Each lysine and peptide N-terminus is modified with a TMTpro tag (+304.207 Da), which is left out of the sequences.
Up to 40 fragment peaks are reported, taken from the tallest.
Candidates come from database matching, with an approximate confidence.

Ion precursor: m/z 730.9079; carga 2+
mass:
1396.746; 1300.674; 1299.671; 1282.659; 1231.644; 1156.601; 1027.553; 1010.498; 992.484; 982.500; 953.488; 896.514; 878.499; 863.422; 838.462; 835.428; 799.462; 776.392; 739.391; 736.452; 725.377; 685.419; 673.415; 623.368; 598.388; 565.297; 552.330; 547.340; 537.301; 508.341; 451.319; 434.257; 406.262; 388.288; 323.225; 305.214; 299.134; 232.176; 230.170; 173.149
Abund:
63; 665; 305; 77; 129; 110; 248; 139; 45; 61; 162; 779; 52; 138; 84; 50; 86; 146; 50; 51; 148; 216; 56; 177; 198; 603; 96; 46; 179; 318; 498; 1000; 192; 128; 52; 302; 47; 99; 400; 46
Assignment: EMPNSFK, probability 0.99
Chemical formula: C53[13C]14H107N11[15N]4O18S | Monoisotopic mass: 1459.7990 Da | Precursor mass error: +1.5 ppm | Matched intensity: 60% | Protein: Predicted gene, 63964 (Gm63964, A0AAA9WWG4) | Taxon: Mus musculus | Stretches of unproven order: none
Assignments: {"b1": 434.26, "y5": 896.51, "b2": 565.30, "y1": 451.32, "intact tag": 305.21, "y6": 1027.55, "y3": 685.42, "y2": 598.39, "a1": 406.26, "a2": 537.30, "b4": 776.39, "b6": 1010.50, "b5": 863.42, "y4": 799.46, "a6": 982.50, "y5-H2O": 878.50, "a5": 835.43, "internal PNS": 299.13, "b6-H2O": 992.48}

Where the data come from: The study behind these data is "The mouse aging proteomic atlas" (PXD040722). The biological source of the sample is Mus musculus. Sample details: strain: C57BL/6J; genotype: wild type; mixed in run: ages 6, 15, 24 and 30 months. Digestion of the proteins employed trypsin. Note that the instrument was Orbitrap Fusion Lumos.